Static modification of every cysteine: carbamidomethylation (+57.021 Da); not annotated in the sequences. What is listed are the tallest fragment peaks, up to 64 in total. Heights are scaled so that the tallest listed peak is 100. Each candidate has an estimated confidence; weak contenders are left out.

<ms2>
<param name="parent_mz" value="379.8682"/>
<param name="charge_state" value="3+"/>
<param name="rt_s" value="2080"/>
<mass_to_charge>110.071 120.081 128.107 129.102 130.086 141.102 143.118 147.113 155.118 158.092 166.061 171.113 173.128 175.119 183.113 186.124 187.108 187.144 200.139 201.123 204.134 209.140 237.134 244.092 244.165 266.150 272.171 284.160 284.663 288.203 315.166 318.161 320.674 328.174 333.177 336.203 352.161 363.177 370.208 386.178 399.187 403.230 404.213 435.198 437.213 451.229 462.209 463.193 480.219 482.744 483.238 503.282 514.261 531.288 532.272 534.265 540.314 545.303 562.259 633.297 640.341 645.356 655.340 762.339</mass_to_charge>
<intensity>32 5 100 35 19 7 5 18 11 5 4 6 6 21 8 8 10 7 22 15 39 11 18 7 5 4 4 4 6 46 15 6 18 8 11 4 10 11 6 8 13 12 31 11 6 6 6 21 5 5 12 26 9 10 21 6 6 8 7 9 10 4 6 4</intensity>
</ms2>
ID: [Acetyl]-LQDVHVAEGK, high
Modifications: acetylation on the N-terminus
Molecular formula: C49H80N14O17
Theoretical neutral mass: 1136.5826 Da
Error: +0.2 ppm
Bond coverage: 8 of 9
Protein's organism: Homo sapiens
Explained peaks: 110.071 imm H, 128.107 a1, 129.102 y1-H2O, 130.086 y1-NH3, 143.118 int VA-CO, 147.113 y1, 171.113 int VA, 186.124 y2-H2O, 187.108 y2-NH3, 204.134 y2, 209.140 int VH-CO, 237.134 int VH, 244.092 int QD, 266.150 b2-H2O, 284.160 b2, 315.166 y3-H2O, 318.161 b5 2+, 320.674 y6 2+, 333.177 y3, 336.203 int VHV, 352.161 int DVH, 370.208 y7 2+, 399.187 b3, 404.213 y4, 437.213 int HVAE, 451.229 int DVHV, 480.219 int QDVH, 482.744 y9-H2O 2+, 483.238 y9-NH3 2+, 503.282 y5, 640.341 y6

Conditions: organism=Homo sapiens. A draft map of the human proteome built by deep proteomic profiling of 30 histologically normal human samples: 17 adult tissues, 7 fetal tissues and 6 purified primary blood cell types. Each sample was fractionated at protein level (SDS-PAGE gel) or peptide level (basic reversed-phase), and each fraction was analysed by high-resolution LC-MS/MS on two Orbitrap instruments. Sample conditions: clinical group: histologically normal; time: adult; material: urinary bladder; extract: SDS-PAGE gel protein fractionation; method: gel fractionation, LTQ Orbitrap Elite; fraction: 06. The sample was digested using trypsin. Fragmentation: HCD.